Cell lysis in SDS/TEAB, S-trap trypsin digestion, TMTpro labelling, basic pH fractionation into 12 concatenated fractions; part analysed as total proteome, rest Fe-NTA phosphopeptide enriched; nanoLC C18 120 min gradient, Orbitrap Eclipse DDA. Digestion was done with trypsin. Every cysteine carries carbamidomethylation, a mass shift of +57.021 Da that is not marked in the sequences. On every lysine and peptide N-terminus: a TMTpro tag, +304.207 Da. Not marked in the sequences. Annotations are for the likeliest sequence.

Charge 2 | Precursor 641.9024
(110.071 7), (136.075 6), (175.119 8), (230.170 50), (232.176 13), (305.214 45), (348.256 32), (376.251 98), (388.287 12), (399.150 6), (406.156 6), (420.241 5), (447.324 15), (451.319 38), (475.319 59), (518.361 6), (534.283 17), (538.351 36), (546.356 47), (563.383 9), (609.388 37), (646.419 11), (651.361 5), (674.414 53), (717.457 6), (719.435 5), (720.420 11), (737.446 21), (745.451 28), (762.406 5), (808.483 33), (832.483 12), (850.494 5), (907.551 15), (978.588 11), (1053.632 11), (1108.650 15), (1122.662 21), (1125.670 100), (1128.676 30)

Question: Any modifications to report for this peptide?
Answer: No, there is none to report.

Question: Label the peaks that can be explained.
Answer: 475.32 -> b_2; 674.41 -> b_4; 546.36 -> b_3; 305.21 -> cleaved tag; 451.32 -> y_1; 609.39 -> y_3; 538.35 -> y_2; 808.48 -> y_5; 745.45 -> b_5; 737.45 -> y_4; 447.32 -> a_2; 832.48 -> b_6; 646.42 -> a_4; 720.42 -> y_4-NH3; 518.36 -> a_3; 717.46 -> a_5; 719.44 -> y_4-H2O

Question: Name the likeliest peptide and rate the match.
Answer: LGAQASK [98%]